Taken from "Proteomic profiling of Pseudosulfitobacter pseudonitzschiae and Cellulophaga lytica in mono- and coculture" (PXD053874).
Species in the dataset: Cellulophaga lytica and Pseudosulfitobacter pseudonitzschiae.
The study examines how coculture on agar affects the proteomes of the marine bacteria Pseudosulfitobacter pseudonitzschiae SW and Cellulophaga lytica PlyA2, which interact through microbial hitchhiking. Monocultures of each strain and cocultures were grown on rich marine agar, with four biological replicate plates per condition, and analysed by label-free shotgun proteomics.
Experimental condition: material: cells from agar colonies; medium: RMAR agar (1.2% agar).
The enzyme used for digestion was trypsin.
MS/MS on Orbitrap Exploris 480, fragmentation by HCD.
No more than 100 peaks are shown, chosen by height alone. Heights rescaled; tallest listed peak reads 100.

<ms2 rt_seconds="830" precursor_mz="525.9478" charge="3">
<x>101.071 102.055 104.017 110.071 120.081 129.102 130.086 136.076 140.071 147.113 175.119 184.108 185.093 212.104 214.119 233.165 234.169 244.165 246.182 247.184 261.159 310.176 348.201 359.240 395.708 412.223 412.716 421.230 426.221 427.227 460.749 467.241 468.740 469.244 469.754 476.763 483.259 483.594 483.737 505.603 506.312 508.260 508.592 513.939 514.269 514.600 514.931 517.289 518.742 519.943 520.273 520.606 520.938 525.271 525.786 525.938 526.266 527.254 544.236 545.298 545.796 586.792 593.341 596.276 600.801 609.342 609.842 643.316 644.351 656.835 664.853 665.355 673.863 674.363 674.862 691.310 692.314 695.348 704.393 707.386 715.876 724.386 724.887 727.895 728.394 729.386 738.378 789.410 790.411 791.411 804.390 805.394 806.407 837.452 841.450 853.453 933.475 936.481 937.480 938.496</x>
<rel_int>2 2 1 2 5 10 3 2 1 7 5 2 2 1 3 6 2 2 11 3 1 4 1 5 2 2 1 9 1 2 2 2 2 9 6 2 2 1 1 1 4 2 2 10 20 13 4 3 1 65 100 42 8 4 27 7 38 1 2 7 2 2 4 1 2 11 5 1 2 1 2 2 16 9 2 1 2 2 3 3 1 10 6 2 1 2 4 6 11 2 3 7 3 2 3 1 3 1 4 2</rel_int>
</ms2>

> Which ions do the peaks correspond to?
175.119 y1 +R, 359.240 y3 +LA, 506.312 y4 +F, 593.341 y5 +S, 707.386 y6 +N, 933.475 y8 +PE, 467.241 y8^2, 545.298 y9^2 +R, 609.342 y10^2 +K, 673.863 y11^2 +E, 724.386 y12^2 +T, 483.259 y12^3, 664.853 y11-H2O^2, 715.876 y12-NH3^2, 212.104 b2-H2O, 469.244 b4-H2O, 426.221 b7-H2O^2, 483.737 b8-NH3^2, 656.835 b11-H2O^2, 101.071 a1, 519.943 precursor-H2O^3, 520.273 precursor-NH3^3, 233.165 int(FL-CO), 261.159 int(FL), 102.055 imm. E, 120.081 imm. F, 234.169 int(FL-CO) 13C, 483.594 y12^3 13C, 520.606 precursor-NH3^3 13C, 520.938 precursor-NH3^3 13C2, 545.796 y9^2 13C, 609.842 y10^2 13C, 665.355 y11-H2O^2 13C, 674.363 y11^2 13C, 674.862 y11^2 13C2, 724.887 y12^2 13C

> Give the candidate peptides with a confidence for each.
QTEKRPENSFLAR
Estimated confidence: very high